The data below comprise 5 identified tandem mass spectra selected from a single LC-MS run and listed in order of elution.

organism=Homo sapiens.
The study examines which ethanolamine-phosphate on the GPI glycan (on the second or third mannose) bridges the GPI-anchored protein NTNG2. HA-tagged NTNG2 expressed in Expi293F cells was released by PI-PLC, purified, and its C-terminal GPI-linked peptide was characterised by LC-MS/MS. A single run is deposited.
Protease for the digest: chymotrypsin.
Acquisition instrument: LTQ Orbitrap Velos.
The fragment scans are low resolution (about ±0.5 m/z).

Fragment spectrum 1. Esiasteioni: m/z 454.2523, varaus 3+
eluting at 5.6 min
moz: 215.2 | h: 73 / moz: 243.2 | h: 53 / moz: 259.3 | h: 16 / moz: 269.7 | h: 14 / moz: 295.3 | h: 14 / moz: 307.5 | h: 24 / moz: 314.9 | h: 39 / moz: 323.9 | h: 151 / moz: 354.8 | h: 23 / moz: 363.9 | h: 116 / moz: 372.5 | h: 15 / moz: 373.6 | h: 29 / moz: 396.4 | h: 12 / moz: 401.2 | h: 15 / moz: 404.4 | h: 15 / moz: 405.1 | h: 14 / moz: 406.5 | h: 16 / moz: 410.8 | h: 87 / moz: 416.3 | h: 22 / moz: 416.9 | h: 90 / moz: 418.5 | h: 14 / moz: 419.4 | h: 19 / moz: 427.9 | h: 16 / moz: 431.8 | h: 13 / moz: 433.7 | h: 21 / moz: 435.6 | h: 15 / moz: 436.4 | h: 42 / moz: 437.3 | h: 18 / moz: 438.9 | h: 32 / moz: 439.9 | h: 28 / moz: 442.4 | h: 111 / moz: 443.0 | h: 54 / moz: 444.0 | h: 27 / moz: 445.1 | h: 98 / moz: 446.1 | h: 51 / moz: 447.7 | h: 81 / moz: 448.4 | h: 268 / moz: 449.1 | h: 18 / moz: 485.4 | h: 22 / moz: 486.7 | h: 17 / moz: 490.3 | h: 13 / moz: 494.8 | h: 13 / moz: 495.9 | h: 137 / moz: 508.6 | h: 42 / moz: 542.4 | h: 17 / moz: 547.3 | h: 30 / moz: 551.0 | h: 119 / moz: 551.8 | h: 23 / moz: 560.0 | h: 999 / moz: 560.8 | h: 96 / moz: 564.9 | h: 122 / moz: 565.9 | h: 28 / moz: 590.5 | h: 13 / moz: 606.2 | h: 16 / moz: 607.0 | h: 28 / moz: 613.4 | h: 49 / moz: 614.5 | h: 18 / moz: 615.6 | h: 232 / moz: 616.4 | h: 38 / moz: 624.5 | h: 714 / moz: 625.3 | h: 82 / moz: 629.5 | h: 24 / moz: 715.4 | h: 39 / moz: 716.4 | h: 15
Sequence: IEKTNEERKTL
Probability correct: 99%
Competing matches: none in contention
Annotation:
243.2: b(2)
323.9: y(5)^2+
410.8: b(10)^3+ or y(10)-18^3+
416.9: y(10)^3+
445.1: y(7)^2+
448.4: p-18^3+
495.9: y(8)^2+
551.0: y(9)-18^2+
560.0: y(9)^2+
564.9: b(9)^2+
615.6: b(10)^2+ or y(10)-18^2+
624.5: y(10)^2+
715.4: b(6)
716.4: b(6) isotope

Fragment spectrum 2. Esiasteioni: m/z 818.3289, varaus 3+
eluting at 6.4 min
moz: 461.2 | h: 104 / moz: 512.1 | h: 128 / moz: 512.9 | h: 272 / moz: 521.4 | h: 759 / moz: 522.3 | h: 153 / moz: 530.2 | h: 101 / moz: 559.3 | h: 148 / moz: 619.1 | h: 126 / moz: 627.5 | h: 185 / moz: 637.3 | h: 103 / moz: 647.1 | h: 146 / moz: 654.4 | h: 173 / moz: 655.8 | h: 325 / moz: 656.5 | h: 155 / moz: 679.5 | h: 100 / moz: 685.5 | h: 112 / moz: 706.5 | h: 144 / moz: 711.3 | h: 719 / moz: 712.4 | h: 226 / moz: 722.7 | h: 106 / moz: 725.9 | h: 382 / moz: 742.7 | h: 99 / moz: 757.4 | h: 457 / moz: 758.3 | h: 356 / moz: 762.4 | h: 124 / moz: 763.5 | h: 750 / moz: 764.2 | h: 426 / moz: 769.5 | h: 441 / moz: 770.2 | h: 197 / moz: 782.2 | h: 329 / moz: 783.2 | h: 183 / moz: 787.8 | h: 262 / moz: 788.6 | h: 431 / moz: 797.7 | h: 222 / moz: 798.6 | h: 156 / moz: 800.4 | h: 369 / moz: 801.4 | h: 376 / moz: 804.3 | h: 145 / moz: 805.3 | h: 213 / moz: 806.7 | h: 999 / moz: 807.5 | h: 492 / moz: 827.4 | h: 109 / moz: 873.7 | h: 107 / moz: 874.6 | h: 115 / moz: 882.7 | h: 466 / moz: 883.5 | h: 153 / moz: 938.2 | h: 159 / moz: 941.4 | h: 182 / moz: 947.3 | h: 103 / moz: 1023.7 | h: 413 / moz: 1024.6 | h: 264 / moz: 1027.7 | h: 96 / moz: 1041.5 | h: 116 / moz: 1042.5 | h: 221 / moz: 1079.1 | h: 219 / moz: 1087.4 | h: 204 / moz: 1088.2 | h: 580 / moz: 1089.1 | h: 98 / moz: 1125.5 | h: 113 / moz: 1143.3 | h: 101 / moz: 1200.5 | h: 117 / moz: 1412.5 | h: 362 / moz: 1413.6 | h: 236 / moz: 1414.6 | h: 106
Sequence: (-17.03)-QC(+57.02)EC(+57.02)EHNTTGPDC(+57.02)GKC(+57.02)KKNF
Probability correct: 99%
Competing matches: none in contention
Annotation:
627.5: y(10)^2+
655.8: y(11)^2+
706.5: y(12)^2+
763.5: b(19)^3+
827.4: b(6)
882.7: y(15)^2+
941.4: b(7)
947.3: y(16)^2+
1023.7: b(17)^2+
1041.5: y(8)
1042.5: b(8)
1087.4: b(18)^2+
1143.3: b(9)
1200.5: b(10)
1412.5: b(12)
1413.6: b(12) isotope

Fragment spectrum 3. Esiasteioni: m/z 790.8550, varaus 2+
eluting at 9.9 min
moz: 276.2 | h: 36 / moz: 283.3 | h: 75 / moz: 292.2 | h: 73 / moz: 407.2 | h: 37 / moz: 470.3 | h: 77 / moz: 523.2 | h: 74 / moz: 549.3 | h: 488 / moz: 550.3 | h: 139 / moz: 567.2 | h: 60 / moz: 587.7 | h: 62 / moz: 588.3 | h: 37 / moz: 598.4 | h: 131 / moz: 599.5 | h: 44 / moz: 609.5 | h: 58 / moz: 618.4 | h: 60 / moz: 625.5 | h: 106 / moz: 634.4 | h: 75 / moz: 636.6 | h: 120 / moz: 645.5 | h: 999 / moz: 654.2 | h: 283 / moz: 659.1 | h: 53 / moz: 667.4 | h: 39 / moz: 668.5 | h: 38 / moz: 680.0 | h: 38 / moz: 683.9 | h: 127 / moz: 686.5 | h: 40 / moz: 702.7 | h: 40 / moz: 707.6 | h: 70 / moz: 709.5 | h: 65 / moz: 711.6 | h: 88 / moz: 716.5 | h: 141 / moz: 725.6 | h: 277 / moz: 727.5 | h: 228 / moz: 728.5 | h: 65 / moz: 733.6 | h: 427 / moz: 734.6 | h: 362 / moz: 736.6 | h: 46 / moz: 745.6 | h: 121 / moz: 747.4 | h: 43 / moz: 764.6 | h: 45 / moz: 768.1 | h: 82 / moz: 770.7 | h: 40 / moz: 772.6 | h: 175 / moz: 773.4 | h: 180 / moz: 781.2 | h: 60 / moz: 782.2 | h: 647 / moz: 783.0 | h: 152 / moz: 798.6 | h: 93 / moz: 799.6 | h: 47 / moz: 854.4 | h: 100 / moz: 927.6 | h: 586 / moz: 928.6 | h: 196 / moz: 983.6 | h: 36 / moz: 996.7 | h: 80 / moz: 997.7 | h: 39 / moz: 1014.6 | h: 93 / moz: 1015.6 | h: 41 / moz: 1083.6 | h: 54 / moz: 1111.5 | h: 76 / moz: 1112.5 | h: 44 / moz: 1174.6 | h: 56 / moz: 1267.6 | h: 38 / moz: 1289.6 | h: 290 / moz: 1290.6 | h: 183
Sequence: DVVRKEAESC(+57.02)DC(+57.02)L
Probability correct: 99%
Competing matches: none in contention
Annotation:
292.2: y(2)
407.2: y(3)
470.3: b(4)
549.3: y(4)-18
550.3: y(4)-18 isotope
567.2: y(4)
598.4: b(5)
599.5: b(5) isotope
625.5: y(10)-18^2+
634.4: y(10)^2+
645.5: b(11)^2+
654.2: y(5)
683.9: y(11)^2+
709.5: b(6)-18
725.6: b(12)^2+
727.5: b(6)
728.5: b(6) isotope
733.6: y(12)^2+
782.2: p-18^2+
798.6: b(7)
799.6: b(7) isotope
854.4: y(7)
927.6: b(8)
928.6: b(8) isotope
983.6: y(8)
996.7: b(9)-18
1014.6: b(9)
1015.6: b(9) isotope
1111.5: y(9)
1112.5: y(9) isotope
1174.6: b(10)
1267.6: y(10)
1289.6: b(11)
1290.6: b(11) isotope

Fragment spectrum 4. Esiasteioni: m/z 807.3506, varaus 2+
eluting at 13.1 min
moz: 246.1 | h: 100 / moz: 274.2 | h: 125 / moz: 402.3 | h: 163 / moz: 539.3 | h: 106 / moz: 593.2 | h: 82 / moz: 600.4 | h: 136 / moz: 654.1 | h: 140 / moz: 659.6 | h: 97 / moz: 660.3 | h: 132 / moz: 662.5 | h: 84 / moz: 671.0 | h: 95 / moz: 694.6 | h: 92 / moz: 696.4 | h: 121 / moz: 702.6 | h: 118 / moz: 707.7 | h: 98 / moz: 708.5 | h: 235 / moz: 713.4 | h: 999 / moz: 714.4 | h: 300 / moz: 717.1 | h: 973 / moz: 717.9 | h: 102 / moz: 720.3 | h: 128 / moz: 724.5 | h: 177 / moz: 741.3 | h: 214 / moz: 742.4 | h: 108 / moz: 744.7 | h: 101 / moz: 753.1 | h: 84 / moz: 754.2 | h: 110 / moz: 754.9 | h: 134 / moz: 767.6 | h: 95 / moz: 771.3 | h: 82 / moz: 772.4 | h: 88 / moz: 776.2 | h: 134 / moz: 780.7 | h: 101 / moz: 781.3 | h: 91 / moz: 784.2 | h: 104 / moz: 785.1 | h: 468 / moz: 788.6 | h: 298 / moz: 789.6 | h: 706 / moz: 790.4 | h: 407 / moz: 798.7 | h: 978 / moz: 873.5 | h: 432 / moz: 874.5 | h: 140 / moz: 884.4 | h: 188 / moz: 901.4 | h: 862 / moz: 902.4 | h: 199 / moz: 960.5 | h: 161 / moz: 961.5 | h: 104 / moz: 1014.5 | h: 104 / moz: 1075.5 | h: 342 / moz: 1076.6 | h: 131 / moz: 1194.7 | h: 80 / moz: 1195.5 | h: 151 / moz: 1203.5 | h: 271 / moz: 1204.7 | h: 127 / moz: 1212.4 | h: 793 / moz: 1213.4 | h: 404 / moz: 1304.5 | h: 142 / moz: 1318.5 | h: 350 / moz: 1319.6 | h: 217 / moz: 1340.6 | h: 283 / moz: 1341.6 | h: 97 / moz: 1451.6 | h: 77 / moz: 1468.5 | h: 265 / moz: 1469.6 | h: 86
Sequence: C(+57.02)LKPTIC(+57.02)SDQDNY
Probability correct: 99%
Competing matches: none in contention
Annotation:
246.1: a(2)
274.2: b(2)
402.3: b(3)
539.3: y(4)
600.4: b(5)
671.0: y(11)^2+
696.4: b(6)-17
713.4: b(6)
714.4: b(6) isotope
717.1: b(12)^2+
741.3: y(6)
742.4: y(6) isotope
798.7: p-18^2+
873.5: b(7)
874.5: b(7) isotope
901.4: y(7)
902.4: y(7) isotope
960.5: b(8)
961.5: b(8) isotope
1014.5: y(8)
1075.5: b(9)
1076.6: b(9) isotope
1195.5: y(10)-17
1203.5: b(10)
1204.7: b(10) isotope
1212.4: y(10)
1213.4: y(10) isotope
1318.5: b(11)
1319.6: b(11) isotope
1340.6: y(11)
1341.6: y(11) isotope

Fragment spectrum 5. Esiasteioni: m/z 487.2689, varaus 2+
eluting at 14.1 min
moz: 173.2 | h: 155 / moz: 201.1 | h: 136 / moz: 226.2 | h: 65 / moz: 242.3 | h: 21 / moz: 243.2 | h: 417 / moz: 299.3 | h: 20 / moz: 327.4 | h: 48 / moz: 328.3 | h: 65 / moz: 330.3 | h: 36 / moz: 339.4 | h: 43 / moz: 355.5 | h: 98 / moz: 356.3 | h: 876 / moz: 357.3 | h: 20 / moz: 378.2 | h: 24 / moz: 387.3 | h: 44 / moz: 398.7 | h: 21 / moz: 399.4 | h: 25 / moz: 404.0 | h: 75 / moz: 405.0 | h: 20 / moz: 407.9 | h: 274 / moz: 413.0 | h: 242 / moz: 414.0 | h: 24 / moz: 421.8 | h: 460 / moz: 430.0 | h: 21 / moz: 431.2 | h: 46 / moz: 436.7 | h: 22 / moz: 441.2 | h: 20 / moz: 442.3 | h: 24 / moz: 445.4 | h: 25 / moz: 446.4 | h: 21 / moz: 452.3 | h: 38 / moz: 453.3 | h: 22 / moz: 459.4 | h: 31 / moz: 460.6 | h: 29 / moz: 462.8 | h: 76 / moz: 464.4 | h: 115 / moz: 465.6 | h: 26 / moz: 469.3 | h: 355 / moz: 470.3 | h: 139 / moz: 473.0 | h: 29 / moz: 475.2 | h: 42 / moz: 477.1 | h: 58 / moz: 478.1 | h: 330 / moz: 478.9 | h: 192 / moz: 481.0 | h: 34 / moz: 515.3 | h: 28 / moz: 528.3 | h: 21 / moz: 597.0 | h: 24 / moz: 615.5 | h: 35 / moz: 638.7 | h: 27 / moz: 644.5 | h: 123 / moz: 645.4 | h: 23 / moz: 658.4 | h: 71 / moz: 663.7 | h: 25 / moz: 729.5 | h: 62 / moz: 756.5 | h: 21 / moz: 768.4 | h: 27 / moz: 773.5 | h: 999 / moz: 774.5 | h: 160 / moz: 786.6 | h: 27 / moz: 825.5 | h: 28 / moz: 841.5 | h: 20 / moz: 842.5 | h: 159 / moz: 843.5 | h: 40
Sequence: TVEERNLL
Probability correct: 99%
Competing matches: none in contention
Annotation:
173.2: a(2)
201.1: b(2)
330.3: b(3)
413.0: b(7)-18^2+
421.8: b(7)^2+
441.2: b(4)-18
459.4: b(4)
478.1: p-18^2+
515.3: y(4)
615.5: b(5)
644.5: y(5)
645.4: y(5) isotope
729.5: b(6)
756.5: y(6)-17
773.5: y(6)
774.5: y(6) isotope
825.5: b(7)-17
842.5: b(7)
843.5: b(7) isotope